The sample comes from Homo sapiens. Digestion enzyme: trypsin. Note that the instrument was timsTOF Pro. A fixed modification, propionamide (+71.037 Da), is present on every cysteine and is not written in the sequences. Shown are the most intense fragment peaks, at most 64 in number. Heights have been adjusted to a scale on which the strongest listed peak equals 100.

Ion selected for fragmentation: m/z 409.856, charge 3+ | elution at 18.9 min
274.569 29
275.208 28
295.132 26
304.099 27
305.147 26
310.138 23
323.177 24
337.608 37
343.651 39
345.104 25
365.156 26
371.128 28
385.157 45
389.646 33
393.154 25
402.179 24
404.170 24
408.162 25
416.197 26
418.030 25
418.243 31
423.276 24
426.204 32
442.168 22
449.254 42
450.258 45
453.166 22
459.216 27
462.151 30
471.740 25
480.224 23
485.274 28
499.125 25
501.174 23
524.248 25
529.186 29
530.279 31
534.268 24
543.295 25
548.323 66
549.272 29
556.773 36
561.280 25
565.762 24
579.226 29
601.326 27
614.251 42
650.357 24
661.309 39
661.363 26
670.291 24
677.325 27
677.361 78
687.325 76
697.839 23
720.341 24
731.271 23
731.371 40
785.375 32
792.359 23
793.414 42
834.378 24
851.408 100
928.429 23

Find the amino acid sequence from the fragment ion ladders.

Charge 3+ and m/z 409.856 put the neutral mass of the precursor at 1226.546 Da.

The y ions, taken from the C-terminus, build up from water plus a proton (19.018):
y2 275.208: +256.190 = a mass that would fit K + K
y3 449.254: +174.046 = C(+71.04)
y4 548.323: +99.069 = V
y5 677.361: +129.038 = E
y6 851.408: +174.047 = C(+71.04)
Going from the last y ion to the whole peptide (MH+): 376.15 = an unread stretch

These steps get as far as [gap 376.15]CEVC[gap 256.190], leaving the gaps open.

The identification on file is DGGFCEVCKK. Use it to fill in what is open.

376.15 = DGGF (calculated 376.138)
256.190 = KK (calculated 256.190)
Peptide mass: 1226.542 Da (calculated).

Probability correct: 99%
Assignments: 851.41 is y6, 677.36 is y5, 548.32 is y4, 449.25 is y3, 556.77 is y9++, 426.20 is y6++, 275.21 is y2, 834.38 is y6-NH3